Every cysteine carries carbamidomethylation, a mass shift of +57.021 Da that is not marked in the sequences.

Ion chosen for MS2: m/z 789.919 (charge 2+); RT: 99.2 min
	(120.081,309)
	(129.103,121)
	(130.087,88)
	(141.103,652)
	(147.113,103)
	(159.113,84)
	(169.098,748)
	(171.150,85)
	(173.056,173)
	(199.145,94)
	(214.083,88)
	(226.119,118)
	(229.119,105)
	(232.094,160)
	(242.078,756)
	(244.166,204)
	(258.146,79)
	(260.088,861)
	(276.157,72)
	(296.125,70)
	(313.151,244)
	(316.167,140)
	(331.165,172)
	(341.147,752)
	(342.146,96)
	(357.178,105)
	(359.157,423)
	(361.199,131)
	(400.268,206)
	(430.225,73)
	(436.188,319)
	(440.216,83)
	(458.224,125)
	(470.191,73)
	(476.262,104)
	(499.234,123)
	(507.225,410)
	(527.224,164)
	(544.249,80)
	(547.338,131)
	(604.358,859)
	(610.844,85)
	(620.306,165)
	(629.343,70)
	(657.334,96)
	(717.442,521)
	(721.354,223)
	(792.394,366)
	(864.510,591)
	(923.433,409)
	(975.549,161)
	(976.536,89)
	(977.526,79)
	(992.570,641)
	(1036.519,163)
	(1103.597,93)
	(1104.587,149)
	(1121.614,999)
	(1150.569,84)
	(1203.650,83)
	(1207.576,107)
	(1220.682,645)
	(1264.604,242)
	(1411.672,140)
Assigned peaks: {"imm(F)": 120.081, "y1-H2O": 129.103, "y1-NH3": 130.087, "y1": 147.113, "int. VV-CO": 171.150, "b2": 173.056, "int. VV": 199.145, "int. VE": 229.119, "a3": 232.094, "b3-H2O": 242.078, "y2": 244.166, "b3": 260.088, "a4": 331.165, "b4-H2O": 341.147, "int. VEQ": 357.178, "b4": 359.157, "int. GFR": 361.199, "y3": 400.268, "b5-H2O": 440.216, "b5": 458.224, "y4": 547.338, "y5": 604.358, "y10^2": 610.844, "y6": 717.442, "y7": 864.510, "y8-NH3": 975.549, "y8": 992.570, "y9-H2O": 1103.597, "y9-NH3": 1104.587, "y9": 1121.614, "y10-NH3": 1203.650, "y10": 1220.682}
Match: DGSVVEQFIGFRPK (confident)
Elemental formula: C72H111N19O21
Intensity explained: 63%
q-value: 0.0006
Measured neutral mass: 1577.823 Da

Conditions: Sample conditions: organism: Clostridium kluyveri-dominated enrichment culture; material: cell pellet; medium: mineral medium. Cleavage enzyme: trypsin. The measurements used Q Exactive as the mass spectrometer and HCD for fragmentation.